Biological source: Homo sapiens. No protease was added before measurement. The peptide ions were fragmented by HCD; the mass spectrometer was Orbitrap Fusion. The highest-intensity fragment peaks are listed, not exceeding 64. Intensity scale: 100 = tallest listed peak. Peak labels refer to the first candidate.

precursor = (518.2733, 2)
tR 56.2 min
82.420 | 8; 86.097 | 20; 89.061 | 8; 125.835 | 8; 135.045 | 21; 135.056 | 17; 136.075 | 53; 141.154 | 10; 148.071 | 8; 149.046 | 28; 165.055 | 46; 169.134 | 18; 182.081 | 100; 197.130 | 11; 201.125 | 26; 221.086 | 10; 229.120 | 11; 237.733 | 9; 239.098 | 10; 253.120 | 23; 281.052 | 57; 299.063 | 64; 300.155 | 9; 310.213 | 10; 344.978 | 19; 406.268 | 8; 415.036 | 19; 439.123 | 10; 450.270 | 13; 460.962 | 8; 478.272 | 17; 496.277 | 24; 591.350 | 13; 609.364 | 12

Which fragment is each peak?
{"y1 +Y": 182.081, "y2 +A": 253.120, "b2 +EV": 229.120, "b3 +A": 300.155, "b5 +PV": 496.277, "b6 +I": 609.364, "b5-H2O": 478.272, "b6-H2O": 591.350, "a2": 201.125, "internal PV-CO": 169.134, "internal PV": 197.130, "internal PVI": 310.213, "imm(L/I)": 86.097, "imm(Y)": 136.075}

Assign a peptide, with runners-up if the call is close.
EVAPVISSAY
Posterior probability: 99%